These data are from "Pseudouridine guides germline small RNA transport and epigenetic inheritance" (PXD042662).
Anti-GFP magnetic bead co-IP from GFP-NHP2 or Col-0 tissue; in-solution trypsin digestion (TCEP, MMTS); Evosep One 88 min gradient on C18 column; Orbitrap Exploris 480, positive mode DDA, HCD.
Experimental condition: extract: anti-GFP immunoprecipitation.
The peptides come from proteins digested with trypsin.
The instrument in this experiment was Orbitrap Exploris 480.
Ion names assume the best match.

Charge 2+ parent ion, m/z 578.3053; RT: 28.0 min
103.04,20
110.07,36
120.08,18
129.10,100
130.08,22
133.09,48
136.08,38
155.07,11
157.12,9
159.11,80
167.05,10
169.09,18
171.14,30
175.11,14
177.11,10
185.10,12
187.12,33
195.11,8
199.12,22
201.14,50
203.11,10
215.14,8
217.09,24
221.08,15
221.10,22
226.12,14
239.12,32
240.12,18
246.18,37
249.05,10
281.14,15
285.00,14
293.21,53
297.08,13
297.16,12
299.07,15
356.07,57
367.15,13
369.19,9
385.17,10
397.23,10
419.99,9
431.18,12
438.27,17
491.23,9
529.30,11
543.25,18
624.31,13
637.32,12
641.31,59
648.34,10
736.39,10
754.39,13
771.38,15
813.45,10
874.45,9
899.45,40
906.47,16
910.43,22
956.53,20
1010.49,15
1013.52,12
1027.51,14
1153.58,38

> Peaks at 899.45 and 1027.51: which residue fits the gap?
The residue mass of glutamine (Q) is 128.06, which matches the gap of 128.06.

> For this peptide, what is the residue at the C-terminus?
That is lysine (K).

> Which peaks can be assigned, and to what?
246.18 y(2)+ | 637.32 y(5)+ | 736.39 y(6)+ | 899.45 y(7)+ | 1027.51 y(8)+ | 648.34 b(5)+ | 910.43 b(7)+ | 1010.49 y(8)-NH3+ | 120.08 imm F | 136.08 imm Y

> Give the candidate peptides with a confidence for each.
1. KQYVEFDVK [0.99]

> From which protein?
Reticulon-like protein B3 (RTNLB3, Q9SH59), residues 226 to 234 (not unique: other genes encoding it, 3).

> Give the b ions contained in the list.
b5 and b7.